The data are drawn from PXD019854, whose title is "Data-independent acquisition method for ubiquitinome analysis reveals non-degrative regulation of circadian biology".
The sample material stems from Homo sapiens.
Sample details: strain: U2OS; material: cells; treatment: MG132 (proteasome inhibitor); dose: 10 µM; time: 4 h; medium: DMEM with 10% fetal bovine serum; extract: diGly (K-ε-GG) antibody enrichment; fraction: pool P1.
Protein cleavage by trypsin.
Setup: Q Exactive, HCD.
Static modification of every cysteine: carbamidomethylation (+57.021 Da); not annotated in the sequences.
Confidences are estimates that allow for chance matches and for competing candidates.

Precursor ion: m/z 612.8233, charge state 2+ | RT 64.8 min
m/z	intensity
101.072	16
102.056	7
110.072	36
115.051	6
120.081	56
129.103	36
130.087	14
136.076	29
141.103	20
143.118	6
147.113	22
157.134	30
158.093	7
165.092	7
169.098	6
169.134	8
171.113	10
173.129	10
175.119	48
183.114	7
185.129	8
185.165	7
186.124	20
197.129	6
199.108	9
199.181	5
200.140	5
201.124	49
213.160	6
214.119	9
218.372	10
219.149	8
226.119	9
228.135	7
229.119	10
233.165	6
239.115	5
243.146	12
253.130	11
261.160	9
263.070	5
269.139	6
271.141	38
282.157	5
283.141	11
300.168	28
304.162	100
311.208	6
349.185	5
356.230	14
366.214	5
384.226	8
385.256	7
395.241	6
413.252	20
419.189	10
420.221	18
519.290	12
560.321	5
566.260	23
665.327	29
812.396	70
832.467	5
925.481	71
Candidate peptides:
  GK(+114.04)LFVFDER (very strong, 99%)
Chemical formula: C56H85N15O16 | Error: +1.8 ppm | Intensity explained: 48% | Bond coverage: 7 of 8 | Protein match: Thiosulfate sulfurtransferase/rhodanese-like domain-containing protein 2 (TSTD2, Q5T7W7) | Organism: Homo sapiens | Measured neutral mass: 1223.632 Da | Stretches of unproven order: G1-K2
Matched peaks: 304.162 y2, 925.481 y7, 812.396 y6, 120.081 immonium F, 175.119 y1, 665.327 y5, 300.168 b2, 566.260 y4, 413.252 b3, 356.230 K(+114.04)L internal, 283.141 b2-NH3, 419.189 y3, 261.160 LF internal, 102.056 immonium E, 385.256 a3, 158.093 y1-NH3, 233.165 LF-CO internal, 395.241 b3-H2O, 560.321 b4, 282.157 b2-H2O